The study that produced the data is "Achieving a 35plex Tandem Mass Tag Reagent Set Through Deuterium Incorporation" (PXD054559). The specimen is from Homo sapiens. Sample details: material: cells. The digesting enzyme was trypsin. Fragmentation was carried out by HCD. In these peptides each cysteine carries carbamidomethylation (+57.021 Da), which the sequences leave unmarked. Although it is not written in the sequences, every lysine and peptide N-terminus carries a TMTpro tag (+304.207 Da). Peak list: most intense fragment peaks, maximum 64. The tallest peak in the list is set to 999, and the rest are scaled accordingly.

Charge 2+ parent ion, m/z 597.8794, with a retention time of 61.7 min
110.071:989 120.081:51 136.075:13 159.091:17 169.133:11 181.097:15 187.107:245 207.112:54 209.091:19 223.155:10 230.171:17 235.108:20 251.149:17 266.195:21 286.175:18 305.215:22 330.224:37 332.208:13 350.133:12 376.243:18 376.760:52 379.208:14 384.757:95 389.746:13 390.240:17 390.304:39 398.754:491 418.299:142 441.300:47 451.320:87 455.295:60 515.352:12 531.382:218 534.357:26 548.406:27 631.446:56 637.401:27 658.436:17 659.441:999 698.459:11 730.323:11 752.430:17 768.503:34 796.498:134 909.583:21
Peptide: IIQHLVPA
Confidence in the match: very high
PTMs: only the fixed ones; Intensity explained: 83%; Bonds covered: 6 of 7; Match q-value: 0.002; Protein: Mini-chromosome maintenance complex-binding protein (MCMBP, Q9BTE3); Protein positions: 409-416; Organism: Homo sapiens; Precursor neutral mass: 1193.744 Da; Cleavage: one end was not made by the enzyme
What each peak is: 659.44 [b_3] | 110.07 [immonium H] | 398.75 [b_4++] | 187.11 [y_2] | 531.38 [b_2] | 418.30 [b_1] | 796.50 [b_4] | 455.30 [b_5++] | 631.45 [a_3] | 390.30 [a_1] | 768.50 [a_4] | 305.22 [whole tag] | 909.58 [b_5] | 286.18 [y_3] | 390.24 [b_4-NH3++] | 251.15 [int HL] | 379.21 [int IQH] | 389.75 [b_4-H2O++] | 223.16 [int HL-CO]